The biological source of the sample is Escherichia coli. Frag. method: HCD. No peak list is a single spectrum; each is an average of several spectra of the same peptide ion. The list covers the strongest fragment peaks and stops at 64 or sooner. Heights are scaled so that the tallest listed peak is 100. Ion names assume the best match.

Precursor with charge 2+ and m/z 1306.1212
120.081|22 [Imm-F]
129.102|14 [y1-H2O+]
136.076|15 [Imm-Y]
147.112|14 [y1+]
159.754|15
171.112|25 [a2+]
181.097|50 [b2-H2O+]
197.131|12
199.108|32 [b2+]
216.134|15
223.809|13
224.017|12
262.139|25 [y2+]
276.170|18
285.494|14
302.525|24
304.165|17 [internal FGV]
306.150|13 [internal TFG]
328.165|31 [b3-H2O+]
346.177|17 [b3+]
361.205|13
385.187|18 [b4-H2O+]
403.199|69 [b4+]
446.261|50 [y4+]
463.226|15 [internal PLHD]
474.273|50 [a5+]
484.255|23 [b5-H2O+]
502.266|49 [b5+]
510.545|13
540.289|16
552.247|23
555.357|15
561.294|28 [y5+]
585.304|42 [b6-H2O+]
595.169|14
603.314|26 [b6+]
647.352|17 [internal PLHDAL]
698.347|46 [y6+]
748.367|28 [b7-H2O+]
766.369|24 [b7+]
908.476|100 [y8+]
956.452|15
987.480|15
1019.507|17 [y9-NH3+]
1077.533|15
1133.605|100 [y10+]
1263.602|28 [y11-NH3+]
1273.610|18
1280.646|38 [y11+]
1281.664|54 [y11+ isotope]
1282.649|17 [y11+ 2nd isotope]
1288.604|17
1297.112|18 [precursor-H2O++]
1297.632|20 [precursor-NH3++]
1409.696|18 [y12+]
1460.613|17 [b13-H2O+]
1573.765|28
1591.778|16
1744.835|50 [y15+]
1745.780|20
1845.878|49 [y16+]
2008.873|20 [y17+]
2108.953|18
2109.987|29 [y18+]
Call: PTFGVTYTGN[+0.9840]YEFPQPLHDALDK (99%)
Molecular formula: C121H171N27O38 | Theoretical neutral mass: 2610.2278 Da | Residues the ladder does not order: P1-T2, G9-Y11, P14-Q15, P16-L17, A20-L21